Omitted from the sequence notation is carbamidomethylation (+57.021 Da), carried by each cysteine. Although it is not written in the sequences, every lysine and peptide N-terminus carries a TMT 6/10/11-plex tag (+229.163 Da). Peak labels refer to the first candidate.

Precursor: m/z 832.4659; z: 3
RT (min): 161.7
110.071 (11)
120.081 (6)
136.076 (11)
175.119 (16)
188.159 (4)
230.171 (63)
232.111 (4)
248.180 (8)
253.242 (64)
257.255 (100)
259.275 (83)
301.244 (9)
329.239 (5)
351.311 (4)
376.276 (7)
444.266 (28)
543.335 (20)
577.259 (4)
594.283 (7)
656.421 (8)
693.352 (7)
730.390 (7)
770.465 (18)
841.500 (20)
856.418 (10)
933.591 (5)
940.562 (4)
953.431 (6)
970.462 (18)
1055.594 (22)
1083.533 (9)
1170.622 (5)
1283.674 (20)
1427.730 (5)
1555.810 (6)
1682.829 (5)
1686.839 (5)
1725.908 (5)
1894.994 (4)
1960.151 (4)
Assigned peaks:
tag ion: 230.17
b2: 444.27
b8: 1055.59
b6: 841.50
b3: 543.34
b5: 770.47
y9: 970.46
y1: 175.12
imm Y: 136.08
y8: 856.42
a1: 301.24
y10: 1083.53
b4: 656.42
y6: 594.28
y7: 693.35
y9-NH3: 953.43
y12: 1555.81
b1: 329.24
b7: 940.56
y6-NH3: 577.26
Putative IDs:
1. VDVLNAVDKINYVSGSSTR (secure)
Calculated monoisotopic mass: 2494.3797 Da; Backbone bonds with an ion: 14 of 18; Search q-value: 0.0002; Precursor neutral mass: 2494.376 Da

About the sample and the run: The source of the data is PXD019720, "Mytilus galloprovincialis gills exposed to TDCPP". The specimen is from Mytilus galloprovincialis. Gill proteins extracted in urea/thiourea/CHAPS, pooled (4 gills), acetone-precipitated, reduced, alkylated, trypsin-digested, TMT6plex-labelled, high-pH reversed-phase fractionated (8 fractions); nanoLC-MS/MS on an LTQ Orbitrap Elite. Recorded for this sample: run type: fraction series; material: gills; mixed conditions: control, solvent control (acetone) and TDCPP 10 µg/L at 7 and 28 days; extract: high pH reversed-phase peptide fraction; fraction: fraction 7. Digestion protease: trypsin. The instrument in this experiment was LTQ Orbitrap Elite.